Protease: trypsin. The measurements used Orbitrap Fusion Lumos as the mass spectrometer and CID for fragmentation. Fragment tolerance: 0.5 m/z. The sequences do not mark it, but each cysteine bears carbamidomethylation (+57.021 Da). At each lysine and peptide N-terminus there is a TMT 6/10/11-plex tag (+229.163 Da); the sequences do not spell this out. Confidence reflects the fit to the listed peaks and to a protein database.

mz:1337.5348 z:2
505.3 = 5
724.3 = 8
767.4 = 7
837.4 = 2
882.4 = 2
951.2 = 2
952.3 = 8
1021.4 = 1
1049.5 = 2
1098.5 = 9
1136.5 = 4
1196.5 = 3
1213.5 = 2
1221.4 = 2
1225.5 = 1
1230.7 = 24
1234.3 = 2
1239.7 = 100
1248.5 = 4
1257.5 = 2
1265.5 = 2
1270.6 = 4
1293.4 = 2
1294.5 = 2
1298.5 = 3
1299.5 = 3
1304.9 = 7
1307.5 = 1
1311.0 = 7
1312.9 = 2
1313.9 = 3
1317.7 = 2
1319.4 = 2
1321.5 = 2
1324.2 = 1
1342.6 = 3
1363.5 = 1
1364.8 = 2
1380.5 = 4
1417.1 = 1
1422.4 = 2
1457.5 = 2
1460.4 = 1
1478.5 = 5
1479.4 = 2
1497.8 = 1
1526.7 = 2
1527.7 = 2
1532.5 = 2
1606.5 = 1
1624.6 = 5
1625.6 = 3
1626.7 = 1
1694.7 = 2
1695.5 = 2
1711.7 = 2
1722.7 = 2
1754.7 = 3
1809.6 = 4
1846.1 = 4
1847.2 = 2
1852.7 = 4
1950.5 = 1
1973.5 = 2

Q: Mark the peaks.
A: 1098.5 (y(7)-H3PO4+), 724.3 (b(4)+), 767.4 (y(4)+), 1624.6 (y(11)-H3PO4+), 505.3 (y(2)+), 1478.5 (b(10)+), 1136.5 (b(8)-H3PO4+), 1852.7 (y(13)-H3PO4+), 1809.6 (b(13)-H3PO4+), 1380.5 (b(10)-H3PO4+), 1625.6 (b(11)+), 1196.5 (y(7)+), 1342.6 (y(9)-H3PO4+), 1722.7 (y(11)+), 1294.5 (y(8)-NH3+), 1422.4 (y(9)-H2O+), 1049.5 (y(6)+), 1265.5 (b(9)-H3PO4+), 1479.4 (b(10)+ iso1), 1695.5 (b(12)-H3PO4+ iso1), 1213.5 (y(8)-H3PO4+), 837.4 (b(5)+), 1694.7 (b(12)-H3PO4+), 1527.7 (b(11)-H3PO4+), 1021.4 (b(7)-H3PO4+), 1626.7 (b(11)+ iso1), 1363.5 (b(9)+)

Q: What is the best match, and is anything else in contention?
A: FTMDLDS[+79.9663]DEDFS[+79.9663]DFDEK (prob. 0.99)

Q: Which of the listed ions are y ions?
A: y2, y4, y6, y7 and y11.